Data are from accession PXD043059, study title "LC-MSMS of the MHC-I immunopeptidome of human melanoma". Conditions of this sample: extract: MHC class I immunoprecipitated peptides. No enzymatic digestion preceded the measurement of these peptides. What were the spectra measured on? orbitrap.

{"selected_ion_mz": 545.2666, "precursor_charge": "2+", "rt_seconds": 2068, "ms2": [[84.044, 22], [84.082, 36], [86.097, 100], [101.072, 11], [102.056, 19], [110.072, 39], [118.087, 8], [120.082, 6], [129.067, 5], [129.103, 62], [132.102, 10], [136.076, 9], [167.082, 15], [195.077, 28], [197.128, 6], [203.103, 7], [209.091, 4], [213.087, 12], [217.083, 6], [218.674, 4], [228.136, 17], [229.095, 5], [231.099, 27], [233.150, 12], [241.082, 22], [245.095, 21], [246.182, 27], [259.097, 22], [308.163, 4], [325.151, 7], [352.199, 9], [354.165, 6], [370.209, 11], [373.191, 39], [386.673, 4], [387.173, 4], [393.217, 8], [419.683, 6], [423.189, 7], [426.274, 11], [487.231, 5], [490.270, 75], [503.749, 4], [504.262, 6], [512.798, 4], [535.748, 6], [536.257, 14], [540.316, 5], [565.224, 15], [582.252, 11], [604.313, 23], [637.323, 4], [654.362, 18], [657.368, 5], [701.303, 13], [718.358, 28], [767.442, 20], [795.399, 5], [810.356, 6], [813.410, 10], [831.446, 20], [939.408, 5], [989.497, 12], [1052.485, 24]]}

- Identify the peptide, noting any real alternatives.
  EELNNPM(ox)KV
How sure: 99%

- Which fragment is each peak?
  84.044 → immonium E-18
84.082 → immonium K-17
86.097 → immonium L/I
102.056 → a1
118.087 → y1
228.136 → int LN
229.095 → int NN
231.099 → a2
241.082 → b2-18
245.095 → int PM(ox)
246.182 → y2
354.165 → b3-18
373.191 → int PM(ox)K
393.217 → y3
426.274 → y4-64
487.231 → int NPM(ox)K
490.270 → y4
536.257 → p-18(2+)
540.316 → y5-64
582.252 → b5-18
604.313 → y5
654.362 → y6-64
718.358 → y6
767.442 → y7-64
831.446 → y7

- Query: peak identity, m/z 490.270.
  mz=490.270; ion=y4; description=the last 4 residues (PMKV), charge 1+